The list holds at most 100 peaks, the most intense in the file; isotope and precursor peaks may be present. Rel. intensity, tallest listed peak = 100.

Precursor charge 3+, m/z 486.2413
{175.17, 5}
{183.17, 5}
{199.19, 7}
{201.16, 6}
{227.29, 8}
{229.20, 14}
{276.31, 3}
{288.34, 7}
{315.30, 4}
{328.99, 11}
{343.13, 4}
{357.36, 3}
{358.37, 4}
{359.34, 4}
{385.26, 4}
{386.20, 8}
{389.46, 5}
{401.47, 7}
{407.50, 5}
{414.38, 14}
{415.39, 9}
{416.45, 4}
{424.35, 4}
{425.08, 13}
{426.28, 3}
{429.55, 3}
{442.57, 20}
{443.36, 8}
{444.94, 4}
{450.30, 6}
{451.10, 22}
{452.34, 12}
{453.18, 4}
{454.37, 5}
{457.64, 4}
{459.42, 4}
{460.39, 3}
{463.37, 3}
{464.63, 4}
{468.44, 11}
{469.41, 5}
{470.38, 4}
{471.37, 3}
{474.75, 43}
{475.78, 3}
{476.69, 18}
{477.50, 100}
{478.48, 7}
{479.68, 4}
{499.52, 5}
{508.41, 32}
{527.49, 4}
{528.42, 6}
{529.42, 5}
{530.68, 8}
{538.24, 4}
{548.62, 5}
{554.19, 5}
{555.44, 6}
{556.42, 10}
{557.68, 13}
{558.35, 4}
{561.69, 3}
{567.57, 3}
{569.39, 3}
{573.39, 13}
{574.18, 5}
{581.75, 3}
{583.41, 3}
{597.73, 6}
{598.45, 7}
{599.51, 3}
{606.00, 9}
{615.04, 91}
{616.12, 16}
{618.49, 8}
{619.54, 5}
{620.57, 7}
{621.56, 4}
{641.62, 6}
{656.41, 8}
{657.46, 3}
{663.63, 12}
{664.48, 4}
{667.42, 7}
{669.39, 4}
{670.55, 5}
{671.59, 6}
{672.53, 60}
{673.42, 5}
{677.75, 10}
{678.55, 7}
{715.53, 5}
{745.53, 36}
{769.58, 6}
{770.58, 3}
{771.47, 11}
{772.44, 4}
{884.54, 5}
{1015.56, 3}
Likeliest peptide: LDNVMLDSDGHIK (confident)
PTMs: none
Error: -0.5 ppm
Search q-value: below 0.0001
Neutral mass: 1455.702 Da
Peak annotations:
229.20,b2
315.30,a3
328.99,y6++
386.20,y7++
414.38,a4
454.37,y4
508.41,y9++
556.42,b5-NH3
557.68,y10++
569.39,y5
573.39,b5
606.00,y11-H2O++
615.04,y11++
656.41,y6
657.46,y6 13C
663.63,y12-H2O++
672.53,y12++
771.47,y7
772.44,y7 13C
884.54,y8
1015.56,y9

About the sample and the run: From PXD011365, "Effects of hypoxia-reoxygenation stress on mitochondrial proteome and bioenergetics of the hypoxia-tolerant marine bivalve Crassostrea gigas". The sample was taken from Magallana gigas. Conditions of this sample: material: gill mitochondria; extract: phosphoprotein-enriched mitochondrial proteins. Enzymatic digestion was performed using trypsin. MS2 resolution: low (0.5 m/z tolerance).